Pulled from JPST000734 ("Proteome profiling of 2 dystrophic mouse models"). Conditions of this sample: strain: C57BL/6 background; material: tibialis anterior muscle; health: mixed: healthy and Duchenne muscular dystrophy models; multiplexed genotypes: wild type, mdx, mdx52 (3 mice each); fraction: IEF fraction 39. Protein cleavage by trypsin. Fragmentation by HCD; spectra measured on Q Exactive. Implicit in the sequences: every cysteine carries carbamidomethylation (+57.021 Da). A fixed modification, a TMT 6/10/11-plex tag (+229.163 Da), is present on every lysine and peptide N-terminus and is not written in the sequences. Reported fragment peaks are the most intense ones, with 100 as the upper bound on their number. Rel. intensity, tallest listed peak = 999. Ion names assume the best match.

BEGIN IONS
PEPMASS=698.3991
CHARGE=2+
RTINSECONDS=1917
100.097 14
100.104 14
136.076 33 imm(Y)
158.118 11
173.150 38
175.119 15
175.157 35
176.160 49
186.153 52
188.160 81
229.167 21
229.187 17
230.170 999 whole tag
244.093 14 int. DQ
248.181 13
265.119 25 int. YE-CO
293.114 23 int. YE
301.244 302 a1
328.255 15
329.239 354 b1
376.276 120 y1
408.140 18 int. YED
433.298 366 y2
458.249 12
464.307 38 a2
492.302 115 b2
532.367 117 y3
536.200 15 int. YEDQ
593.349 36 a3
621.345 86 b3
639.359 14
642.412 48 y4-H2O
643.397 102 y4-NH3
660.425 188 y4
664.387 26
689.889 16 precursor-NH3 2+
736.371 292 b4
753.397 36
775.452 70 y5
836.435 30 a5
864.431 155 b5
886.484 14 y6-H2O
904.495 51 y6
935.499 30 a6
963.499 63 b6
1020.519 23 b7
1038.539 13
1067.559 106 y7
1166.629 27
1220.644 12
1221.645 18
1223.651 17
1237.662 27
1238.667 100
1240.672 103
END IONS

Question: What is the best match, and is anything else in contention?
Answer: VYEDQVGK
ID confidence: 0.99

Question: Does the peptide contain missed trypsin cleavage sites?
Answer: No, none.

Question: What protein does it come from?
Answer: ER membrane protein complex subunit 1 (Emc1, Q8C7X2), residues 23 to 30.

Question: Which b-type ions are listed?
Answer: b1, b2, b3, b4, b5, b6 and b7.

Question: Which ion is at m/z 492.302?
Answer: Ion: b2. m/z: 492.302. Corresponds to the first 2 residues (VY), charge 1+.